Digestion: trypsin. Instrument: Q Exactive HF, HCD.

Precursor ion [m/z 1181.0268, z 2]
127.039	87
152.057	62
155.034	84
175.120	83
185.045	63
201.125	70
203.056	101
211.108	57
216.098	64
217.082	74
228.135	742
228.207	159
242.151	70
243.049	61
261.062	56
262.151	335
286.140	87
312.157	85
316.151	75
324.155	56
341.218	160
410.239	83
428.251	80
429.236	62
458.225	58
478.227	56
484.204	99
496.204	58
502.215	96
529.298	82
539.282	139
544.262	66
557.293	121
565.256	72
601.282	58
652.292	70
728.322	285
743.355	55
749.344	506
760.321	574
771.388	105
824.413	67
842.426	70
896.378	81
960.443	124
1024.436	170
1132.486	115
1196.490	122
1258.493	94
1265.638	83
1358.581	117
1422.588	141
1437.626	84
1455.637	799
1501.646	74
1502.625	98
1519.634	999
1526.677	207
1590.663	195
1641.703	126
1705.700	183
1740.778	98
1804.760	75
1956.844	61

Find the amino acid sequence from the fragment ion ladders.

The neutral mass of the precursor (m/z 1181.0268, 2+) is 2360.039 Da.

The y ladder begins at 19.018 (water plus a proton) and is read from the C-terminus:
y1 175.120: +156.102 = R
y2 262.151: +87.031 = S
y4 478.227: +216.076 = a gap, perhaps D + T, or E + S
y5 565.256: +87.029 = S
y6 652.292: +87.036 = S
y7 749.344: +97.052 = P
y8 896.378: +147.034 = M(+15.99)
y9 1024.436: +128.058 = Q
y11 1196.490: +172.054 = a gap, perhaps D + G
y13 1422.588: +226.098 = a gap, perhaps E + P
y14 1519.634: +97.046 = P
y15 1590.663: +71.029 = A
y16 1705.700: +115.037 = D
y17 1804.760: +99.060 = V
Taking the last y ion from MH+ leaves 556.29 = residues left unassigned

b ladder, read from the N-terminal end, beginning with a proton (1.007):
b2 228.135: +227.128 = a gap, perhaps A + R, or L/I + N, or Q + V
b3 341.218: +113.083 = L/I
b4 428.251: +87.033 = S
b5 557.293: +129.042 = E
b7 771.388: +214.095 = a gap, perhaps D + V
b8 842.426: +71.038 = A

Sequence with mass gaps: <gap 227.128>LSEVDAP<gap 226.098><gap 172.054>QM[Oxidation]PSS<gap 216.076>SR. Mass does not tell L from I, so L stands for either.

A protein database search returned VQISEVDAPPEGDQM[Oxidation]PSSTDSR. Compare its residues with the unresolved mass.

227.128: VQ, 227.127 by calculation
226.098: PE, 226.095 by calculation
172.054: GD, 172.048 by calculation
216.076: TD, 216.075 by calculation
Calculated mass 2360.044 Da; observed 2360.039 Da.

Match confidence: 99%
What each peak is: 175.120 -> y1 | 201.125 -> int(IS) | 211.108 -> b2-NH3 | 217.082 -> int(SE) | 228.135 -> b2 | 242.151 -> int(QI) | 262.151 -> y2 | 286.140 -> int(VDA) | 316.151 -> int(SEV) | 324.155 -> int(PPE) | 341.218 -> b3 | 410.239 -> b4-H2O | 428.251 -> b4 | 429.236 -> int(ISEV) | 458.225 -> int(QISE) | 478.227 -> y4 | 496.204 -> int(PPEGD) | 529.298 -> a5 | 539.282 -> b5-H2O | 557.293 -> b5 | 565.256 -> y5 | 652.292 -> y6 | 728.322 -> y14-CH4SO(2+) | 749.344 -> y7 | 760.321 -> y14(2+) | 771.388 -> b7 | 824.413 -> b8-H2O | 842.426 -> b8 | 896.378 -> y8 | 960.443 -> y9-CH4SO | 1024.436 -> y9 | 1132.486 -> y11-CH4SO | 1196.490 -> y11 | 1358.581 -> y13-CH4SO | 1422.588 -> y13 | 1455.637 -> y14-CH4SO | 1519.634 -> y14 | 1526.677 -> y15-CH4SO | 1590.663 -> y15 | 1641.703 -> y16-CH4SO | 1705.700 -> y16 | 1740.778 -> y17-CH4SO | 1804.760 -> y17 | 1956.844 -> y19-CH4SO